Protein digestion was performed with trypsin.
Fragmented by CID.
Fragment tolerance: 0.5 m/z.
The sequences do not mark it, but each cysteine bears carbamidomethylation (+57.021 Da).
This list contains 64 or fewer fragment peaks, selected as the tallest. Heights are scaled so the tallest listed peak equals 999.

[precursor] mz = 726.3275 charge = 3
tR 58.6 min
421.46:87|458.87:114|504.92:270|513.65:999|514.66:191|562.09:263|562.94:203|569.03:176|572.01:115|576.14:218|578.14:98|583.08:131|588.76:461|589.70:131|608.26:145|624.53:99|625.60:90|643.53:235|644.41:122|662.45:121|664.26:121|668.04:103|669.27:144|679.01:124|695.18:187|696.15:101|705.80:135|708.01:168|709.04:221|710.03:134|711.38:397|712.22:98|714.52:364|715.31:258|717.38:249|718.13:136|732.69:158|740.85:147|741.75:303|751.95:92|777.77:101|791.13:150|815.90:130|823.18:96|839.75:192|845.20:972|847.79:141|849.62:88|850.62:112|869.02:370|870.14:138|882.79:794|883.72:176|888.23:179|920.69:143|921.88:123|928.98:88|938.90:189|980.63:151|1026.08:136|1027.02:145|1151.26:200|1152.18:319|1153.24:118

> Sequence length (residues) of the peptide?
Its length is 19 residues.

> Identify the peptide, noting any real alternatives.
GDYFLVGHDFPSYM(ox)DAQAK, almost certain

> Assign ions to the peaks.
y9++ 513.65, y13++ 741.75, b17++ 980.63

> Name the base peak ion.
The peak at m/z 513.65 comes from y9++, that is, the last 9 residues (PSYMDAQAK), charge 2+.